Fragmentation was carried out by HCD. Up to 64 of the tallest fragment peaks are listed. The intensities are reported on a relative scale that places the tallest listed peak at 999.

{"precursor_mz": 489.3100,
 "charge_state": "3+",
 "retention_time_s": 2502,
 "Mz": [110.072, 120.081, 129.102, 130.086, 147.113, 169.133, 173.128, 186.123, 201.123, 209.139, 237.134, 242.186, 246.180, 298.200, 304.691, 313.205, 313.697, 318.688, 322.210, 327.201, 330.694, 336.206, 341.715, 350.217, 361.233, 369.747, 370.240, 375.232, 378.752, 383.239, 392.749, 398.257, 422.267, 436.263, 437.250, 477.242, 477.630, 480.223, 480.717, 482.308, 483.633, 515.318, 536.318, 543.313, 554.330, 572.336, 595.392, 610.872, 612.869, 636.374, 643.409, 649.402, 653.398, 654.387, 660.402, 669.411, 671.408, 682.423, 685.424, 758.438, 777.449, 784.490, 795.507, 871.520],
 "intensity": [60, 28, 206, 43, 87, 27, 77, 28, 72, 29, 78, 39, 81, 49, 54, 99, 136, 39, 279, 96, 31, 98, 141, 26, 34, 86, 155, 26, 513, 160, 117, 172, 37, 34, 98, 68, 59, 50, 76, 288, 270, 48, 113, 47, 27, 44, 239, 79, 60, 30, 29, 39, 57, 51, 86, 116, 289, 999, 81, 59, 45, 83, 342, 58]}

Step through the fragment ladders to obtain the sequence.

Precursor m/z 489.3100, charge 3+, neutral mass 1464.908 Da.

y ladder as read from the C-terminus, with water plus a proton (19.018) as the base:
y1 147.113: +128.095 = K
y2 246.180: +99.067 = V
y3 383.239: +137.059 = H
y4 482.308: +99.069 = V
y5 595.392: +113.084 = L/I
y6 682.423: +87.031 = S
y7 795.507: +113.084 = L/I
Last y -> MH+ (whole peptide): 670.41 = a gap that this step does not resolve

In the b series, reading runs from the N-terminus and begins at a proton (1.007):
b2 242.186: +241.179 = a gap that fits K + L/I (order open)
b? 572.336: +330.150 = a gap that this step does not resolve
b? 671.408: +99.072 = V
b? 784.490: +113.082 = L/I
b? 871.520: +87.030 = S

Combined: (241.179 Da)(330.150 Da)VLSLVHVK. These steps give only the mass of each gap. Each L may be isoleucine.

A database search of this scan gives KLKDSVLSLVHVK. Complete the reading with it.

The gap of 241.179 is KL, calculated 241.179.
The gap of 330.150 is KDS, calculated 330.154.
Calculated mass 1464.903 Da; observed 1464.908 Da.

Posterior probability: 0.90
Assignments: {"y6": 682.423, "y7": 795.507, "b6": 671.408, "y4": 482.308, "precursor-NH3^3+": 483.633, "y5": 595.392, "y1-H2O": 129.102, "y7^2+": 398.257, "y3": 383.239, "y6^2+": 341.715, "b7^2+": 392.749, "y12^2+": 669.411, "b6^2+": 336.206, "int. SLVH": 437.250, "b6-H2O^2+": 327.201, "y1": 147.113, "b12^2+": 660.402, "b7": 784.490, "y2": 246.180, "b11^2+": 610.872, "int. VH": 237.134, "int. LS-CO": 173.128, "int. LS": 201.123, "y11^2+": 612.869, "imm(H)": 110.072, "b8": 871.520, "b6-H2O": 653.398, "b6-NH3": 654.387, "y5^2+": 298.200, "b5": 572.336, "y1-NH3": 130.086, "b2": 242.186, "b8^2+": 436.263, "a6": 643.409, "int. VH-CO": 209.139, "b5-H2O": 554.330, "int. LVH": 350.217}